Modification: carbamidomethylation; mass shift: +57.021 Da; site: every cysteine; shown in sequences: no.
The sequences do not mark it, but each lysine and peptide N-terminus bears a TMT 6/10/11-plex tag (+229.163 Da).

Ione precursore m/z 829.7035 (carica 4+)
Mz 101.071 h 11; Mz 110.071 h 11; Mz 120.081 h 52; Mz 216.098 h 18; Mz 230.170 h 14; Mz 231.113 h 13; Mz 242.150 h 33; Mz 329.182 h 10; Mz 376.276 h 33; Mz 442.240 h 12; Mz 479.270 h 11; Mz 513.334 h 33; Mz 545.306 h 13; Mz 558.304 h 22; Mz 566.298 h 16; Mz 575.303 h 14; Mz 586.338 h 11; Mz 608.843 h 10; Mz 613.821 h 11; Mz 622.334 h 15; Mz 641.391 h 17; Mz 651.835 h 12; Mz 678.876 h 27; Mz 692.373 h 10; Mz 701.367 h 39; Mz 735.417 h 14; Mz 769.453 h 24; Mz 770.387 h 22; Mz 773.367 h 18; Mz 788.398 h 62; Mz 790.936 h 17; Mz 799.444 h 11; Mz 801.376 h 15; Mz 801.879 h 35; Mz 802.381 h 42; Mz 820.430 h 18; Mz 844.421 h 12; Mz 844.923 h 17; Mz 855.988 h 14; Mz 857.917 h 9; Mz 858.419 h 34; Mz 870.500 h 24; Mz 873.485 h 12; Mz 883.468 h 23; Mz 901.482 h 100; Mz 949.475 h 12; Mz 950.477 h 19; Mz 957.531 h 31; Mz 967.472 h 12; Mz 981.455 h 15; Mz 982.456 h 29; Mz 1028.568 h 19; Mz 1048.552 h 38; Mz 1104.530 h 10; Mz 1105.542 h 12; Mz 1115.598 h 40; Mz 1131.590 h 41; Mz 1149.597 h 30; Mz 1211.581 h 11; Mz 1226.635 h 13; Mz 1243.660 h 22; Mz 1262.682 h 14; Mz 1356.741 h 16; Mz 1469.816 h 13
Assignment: NLEDSLFTLQSQLQLLQSASTGAQHK, probability 0.99
Mods: only the fixed ones | Precursor error: -0.8 ppm | Source protein: Paralemmin 3 (PALM3, A0ABI8ASW0) | Protein's organism: Felis catus | Order not shown by the fragments: N1-E3, Q10-Q12, G22-A23
Peak assignments:
imm. Q: 101.071
imm. H: 110.071
imm. F: 120.081
internal-QS: 216.098
whole tag: 230.170
internal-LQ: 242.150
internal-LQS: 329.182
y1: 376.276
y7²⁺: 479.270
y2: 513.334
y9²⁺: 558.304
b3: 586.338
y10-NH3²⁺: 613.821
y10²⁺: 622.334
y3: 641.391
y11²⁺: 678.876
b4: 701.367
y12²⁺: 735.417
y5: 769.453
b5-H2O: 770.387
b5: 788.398
y13-NH3²⁺: 790.936
y13²⁺: 799.444
y14²⁺: 855.988
y6: 870.500
a6: 873.485
b6-H2O: 883.468
b6: 901.482
y7: 957.531
y8: 1028.568
b7: 1048.552
y9: 1115.598
b8-H2O: 1131.590
b8: 1149.597
y10-NH3: 1226.635
y10: 1243.660
b9: 1262.682
y11: 1356.741
y12: 1469.816

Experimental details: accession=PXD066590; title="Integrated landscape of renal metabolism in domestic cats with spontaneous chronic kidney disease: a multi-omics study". Origin (species): Felis catus. Sample conditions: material: kidney medulla. Digest: trypsin. Instrument used: Orbitrap Fusion Lumos.